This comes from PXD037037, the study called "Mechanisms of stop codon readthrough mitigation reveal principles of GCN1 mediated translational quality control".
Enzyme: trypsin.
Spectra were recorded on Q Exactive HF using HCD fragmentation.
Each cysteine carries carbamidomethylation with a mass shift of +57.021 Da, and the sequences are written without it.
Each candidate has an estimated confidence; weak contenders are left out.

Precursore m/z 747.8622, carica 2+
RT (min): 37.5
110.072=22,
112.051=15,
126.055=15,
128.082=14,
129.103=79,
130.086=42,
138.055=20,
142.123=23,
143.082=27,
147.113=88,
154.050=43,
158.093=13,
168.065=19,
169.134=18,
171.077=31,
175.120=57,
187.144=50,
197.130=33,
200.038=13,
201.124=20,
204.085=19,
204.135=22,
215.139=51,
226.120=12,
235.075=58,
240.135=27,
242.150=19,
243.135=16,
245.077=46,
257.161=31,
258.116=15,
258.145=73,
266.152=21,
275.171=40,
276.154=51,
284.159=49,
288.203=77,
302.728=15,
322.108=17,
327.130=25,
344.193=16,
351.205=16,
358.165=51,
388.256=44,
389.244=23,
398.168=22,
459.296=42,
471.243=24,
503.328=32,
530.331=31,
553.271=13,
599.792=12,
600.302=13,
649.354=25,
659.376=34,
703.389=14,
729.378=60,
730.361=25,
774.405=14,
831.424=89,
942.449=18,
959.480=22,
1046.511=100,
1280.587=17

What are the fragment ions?
y1: 147.113
y2: 275.171
y3: 388.256
y4: 459.296
y5: 530.331
y6: 659.376
y7: 774.405
y8: 831.424
y9: 959.480
y10: 1046.511
y12: 1280.587
b2: 215.139
y1-H2O: 129.103
y1-NH3: 130.086
y2-H2O: 257.161
y2-NH3: 258.145
y9-NH3: 942.449
y9-H2O(2+): 471.243
b2-H2O: 197.130
b3-H2O: 284.159
b6-CH4SO: 600.302
a2: 187.144
AA internal: 143.082
SM(+15.99) internal: 235.075
LQ internal: 242.150
DE internal: 245.077
SM(+15.99)S internal: 322.108

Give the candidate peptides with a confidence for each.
{"LTSM(+15.99)SQGDEAALQK": 0.99}

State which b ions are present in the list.
b2.